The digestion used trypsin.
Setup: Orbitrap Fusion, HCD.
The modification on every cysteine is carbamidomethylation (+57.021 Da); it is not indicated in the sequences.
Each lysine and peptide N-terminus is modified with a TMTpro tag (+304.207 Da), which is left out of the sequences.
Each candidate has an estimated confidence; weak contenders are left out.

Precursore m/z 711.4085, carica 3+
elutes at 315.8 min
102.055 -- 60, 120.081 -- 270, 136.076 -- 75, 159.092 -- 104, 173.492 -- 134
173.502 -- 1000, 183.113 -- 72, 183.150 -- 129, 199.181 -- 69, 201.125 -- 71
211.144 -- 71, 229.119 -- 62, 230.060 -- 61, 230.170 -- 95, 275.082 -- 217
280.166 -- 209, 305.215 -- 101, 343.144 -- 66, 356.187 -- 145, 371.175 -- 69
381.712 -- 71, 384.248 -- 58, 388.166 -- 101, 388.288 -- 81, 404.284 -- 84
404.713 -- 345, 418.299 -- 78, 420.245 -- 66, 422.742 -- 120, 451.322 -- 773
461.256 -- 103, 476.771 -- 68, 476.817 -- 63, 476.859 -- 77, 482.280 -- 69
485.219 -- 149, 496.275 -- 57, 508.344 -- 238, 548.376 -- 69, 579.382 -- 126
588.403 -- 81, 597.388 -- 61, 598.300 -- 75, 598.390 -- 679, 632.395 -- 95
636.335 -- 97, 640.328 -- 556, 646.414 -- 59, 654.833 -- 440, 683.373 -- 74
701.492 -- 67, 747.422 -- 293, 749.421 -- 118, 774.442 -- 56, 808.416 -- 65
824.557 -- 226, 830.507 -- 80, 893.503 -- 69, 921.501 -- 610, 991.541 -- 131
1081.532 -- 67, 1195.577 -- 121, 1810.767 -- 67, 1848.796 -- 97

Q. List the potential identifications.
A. GYDAPLCNLILFK, confident

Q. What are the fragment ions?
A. [(451.322, "y1"), (598.390, "y2"), (921.501, "b6"), (640.328, "b3"), (120.081, "immonium F"), (824.557, "y4"), (485.219, "int PLCN"), (1195.577, "b8"), (305.215, "tag ion"), (388.166, "int LCN"), (598.300, "int PLCNL"), (136.076, "immonium Y"), (371.175, "int PLC"), (893.503, "a6"), (1081.532, "b7"), (808.416, "b5")]

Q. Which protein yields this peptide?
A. Long-chain-fatty-acid--CoA ligase 4 (Acsl4, Q9QUJ7), residues 414 to 426.